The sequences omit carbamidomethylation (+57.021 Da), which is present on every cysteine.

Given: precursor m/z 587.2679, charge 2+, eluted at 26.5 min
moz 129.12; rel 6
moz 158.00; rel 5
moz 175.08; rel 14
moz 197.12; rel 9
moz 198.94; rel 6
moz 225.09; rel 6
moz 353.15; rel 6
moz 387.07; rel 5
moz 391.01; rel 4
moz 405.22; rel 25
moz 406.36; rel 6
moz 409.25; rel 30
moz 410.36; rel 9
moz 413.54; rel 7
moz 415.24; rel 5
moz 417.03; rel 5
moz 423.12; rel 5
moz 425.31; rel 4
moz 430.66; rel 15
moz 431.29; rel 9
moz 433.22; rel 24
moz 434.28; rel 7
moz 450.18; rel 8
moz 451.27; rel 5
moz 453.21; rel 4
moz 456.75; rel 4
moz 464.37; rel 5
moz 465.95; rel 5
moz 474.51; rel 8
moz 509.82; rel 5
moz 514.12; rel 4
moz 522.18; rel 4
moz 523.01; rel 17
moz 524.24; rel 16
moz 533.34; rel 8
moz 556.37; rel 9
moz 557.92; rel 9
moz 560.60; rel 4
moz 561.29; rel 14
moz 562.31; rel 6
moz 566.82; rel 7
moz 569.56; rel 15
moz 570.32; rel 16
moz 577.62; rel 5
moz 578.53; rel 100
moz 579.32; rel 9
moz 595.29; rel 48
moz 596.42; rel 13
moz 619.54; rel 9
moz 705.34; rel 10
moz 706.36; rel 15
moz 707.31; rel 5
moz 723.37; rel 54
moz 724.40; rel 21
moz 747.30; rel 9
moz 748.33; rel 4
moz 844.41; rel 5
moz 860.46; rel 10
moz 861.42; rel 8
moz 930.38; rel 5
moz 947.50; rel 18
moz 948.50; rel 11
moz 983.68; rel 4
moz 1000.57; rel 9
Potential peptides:
1. EPSHQADFSR, 99%
Calculated mass: 1172.5210 Da | Precursor mass error: +0.2 ppm
Assigned peaks: y1 175.08 | y3 409.25 | y4 524.24 | y5 595.29 | y6 723.37 | y7 860.46 | y7^2 430.66 | y8 947.50 | y9^2 523.01 | y6-H2O 705.34 | y6-NH3 706.36 | y8-NH3 930.38 | b4-H2O 433.22 | b5-H2O 561.29 | b7-H2O 747.30 | prec-H2O^2 578.53 | y3+i 410.36 | b4-H2O+i 434.28 | y5+i 596.42 | y6-NH3+i 707.31 | y6+i 724.40 | y8+i 948.50

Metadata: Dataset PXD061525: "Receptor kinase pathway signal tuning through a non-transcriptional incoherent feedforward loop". Sample: Arabidopsis thaliana. Conditions of this sample: treatment: CLE45 peptide; material: roots; dose: 20 nM; time: 3 h treatment; extract: anti-GFP immunoprecipitate, gel lane 15-250 kDa. Proteins were subjected to digestion with trypsin. Acquisition instrument: Orbitrap Fusion. Fragment masses are of low resolution, good to about 0.5 m/z.